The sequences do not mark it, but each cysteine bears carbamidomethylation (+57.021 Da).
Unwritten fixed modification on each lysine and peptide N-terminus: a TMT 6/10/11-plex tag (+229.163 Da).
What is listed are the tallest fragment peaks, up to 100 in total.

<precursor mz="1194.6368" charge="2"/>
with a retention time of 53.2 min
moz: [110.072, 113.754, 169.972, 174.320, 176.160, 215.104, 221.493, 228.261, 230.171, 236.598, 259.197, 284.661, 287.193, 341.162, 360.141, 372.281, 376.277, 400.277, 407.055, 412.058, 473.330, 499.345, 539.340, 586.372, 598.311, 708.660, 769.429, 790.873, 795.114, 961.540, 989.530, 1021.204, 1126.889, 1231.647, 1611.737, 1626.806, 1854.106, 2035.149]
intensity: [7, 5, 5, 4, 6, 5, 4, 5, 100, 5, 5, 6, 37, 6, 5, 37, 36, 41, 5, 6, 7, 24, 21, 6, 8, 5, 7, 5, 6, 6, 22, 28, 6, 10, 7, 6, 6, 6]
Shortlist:
1. GIVSCSGVLEVGTMTEYK	firm
Molecular formula: C98[13C]8H176N22[15N]2O33S2; Theoretical neutral mass: 2387.2482 Da; Precursor mass error: +4.5 ppm; Cleavages seen: 9 of 17; From protein: Alpha-protein kinase 3 (Alpk3, Q924C5); Species: Mus musculus; Neutral mass: 2387.259 Da
Identified fragments:
  376.277 y1
  539.340 y2
  769.429 y4
  287.193 b1
  400.277 b2
  499.345 b3
  586.372 b4
  989.530 b8
  1231.647 b10
  259.197 a1
  372.281 a2
  961.540 a8
  230.171 tag ion

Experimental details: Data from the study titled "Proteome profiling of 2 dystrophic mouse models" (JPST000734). Organism: Mus musculus. Sample details: strain: C57BL/6 background; material: tibialis anterior muscle; health: mixed: healthy and Duchenne muscular dystrophy models; time: 80 weeks of age; multiplexed genotypes: wild type, mdx, mdx52 (3 mice each); fraction: IEF fraction 57. Proteolysis: trypsin. The peptide ions were fragmented by HCD; the mass spectrometer was Q Exactive.